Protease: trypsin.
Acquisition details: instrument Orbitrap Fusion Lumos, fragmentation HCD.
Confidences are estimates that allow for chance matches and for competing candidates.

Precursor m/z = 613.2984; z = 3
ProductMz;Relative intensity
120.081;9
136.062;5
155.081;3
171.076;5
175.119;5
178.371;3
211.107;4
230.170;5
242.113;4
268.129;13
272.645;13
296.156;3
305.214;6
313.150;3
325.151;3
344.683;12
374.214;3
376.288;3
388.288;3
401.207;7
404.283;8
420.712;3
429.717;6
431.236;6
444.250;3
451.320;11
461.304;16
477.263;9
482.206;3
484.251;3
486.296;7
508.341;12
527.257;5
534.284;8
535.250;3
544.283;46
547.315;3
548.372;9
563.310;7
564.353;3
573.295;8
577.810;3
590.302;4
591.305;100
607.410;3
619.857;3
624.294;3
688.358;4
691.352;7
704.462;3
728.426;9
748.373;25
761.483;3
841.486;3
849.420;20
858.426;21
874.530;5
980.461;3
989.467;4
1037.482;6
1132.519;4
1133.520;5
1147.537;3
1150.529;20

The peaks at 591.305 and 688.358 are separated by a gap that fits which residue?
Gap: 97.053 | Match: proline (P) | Residue mass: 97.053

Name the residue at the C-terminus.
R (arginine).

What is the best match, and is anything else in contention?
[TMTpro]-GDGGPP[Oxidation]GMTGFP[Oxidation]GAAGR
Probability correct: 0.90

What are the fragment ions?
175.119	y1
374.214	y4
431.236	y5
544.283	y6
272.645	y6^2
691.352	y7
748.373	y8
849.420	y9
980.461	y10
1037.482	y11
1150.529	y12
624.294	y13^2
477.263	b2
534.284	b3
591.305	b4
688.358	b5
858.426	b7
989.467	b8
1147.537	b10
527.257	y6-NH3
1132.519	y12-H2O
573.295	b4-H2O
563.310	a4
155.081	GP internal
171.076	P[Oxidation]G internal
211.107	PP[Oxidation] internal
242.113	P[Oxidation]GA internal
268.129	GPP[Oxidation] internal
313.150	P[Oxidation]GAA internal
325.151	GGPP[Oxidation] internal
120.081	imm F
305.214	tag ion
1133.520	y12-H2O iso1

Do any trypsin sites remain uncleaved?
No, none.

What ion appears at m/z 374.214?
m/z 374.214 is assigned as y4, that is, the last 4 residues (AAGR), charge 1+.